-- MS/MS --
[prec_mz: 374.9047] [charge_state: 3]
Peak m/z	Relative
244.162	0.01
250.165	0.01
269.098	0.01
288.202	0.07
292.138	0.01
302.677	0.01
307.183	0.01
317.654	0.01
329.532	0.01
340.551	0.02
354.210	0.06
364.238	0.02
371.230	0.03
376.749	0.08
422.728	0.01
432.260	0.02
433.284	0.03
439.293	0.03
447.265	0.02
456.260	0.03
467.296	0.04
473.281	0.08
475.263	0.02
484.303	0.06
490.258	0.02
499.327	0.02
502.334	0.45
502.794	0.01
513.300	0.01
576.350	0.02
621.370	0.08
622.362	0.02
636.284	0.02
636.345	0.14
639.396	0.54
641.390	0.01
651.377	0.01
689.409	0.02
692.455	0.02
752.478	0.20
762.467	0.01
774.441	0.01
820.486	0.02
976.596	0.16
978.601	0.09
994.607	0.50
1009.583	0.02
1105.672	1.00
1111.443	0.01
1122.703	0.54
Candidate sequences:
1. KEIIHK(hib)IR (confidence 90%)
Modifications: hydroxyisobutyrylation on K6; Formula: C51H91N15O13; Monoisotopic mass: 1121.6921 Da; Mass error: +0.2 ppm; Protein match: Signal transducer and activator of transcription 1 (Stat1, P42225); Residues: 211-218; Protein's organism: Mus musculus; Order taken from the database: I7-R8
Peaks accounted for:
y2: 288.202
b5-NH3++: 302.677
b3: 371.230
y6++: 433.284
y3: 502.334
b5: 621.370
y4-NH3: 622.362
y4: 639.396
y5: 752.478
y7-H2O: 976.596
y7: 994.607
parent: 1122.703

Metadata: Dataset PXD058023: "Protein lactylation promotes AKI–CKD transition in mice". Sample origin: Mus musculus. Experimental condition: material: kidney. Peptides were produced with trypsin as the protease. Mass spectrometer: timsTOF Pro. Fragment peaks have been charge-reduced to 1+ wherever their charge could be determined.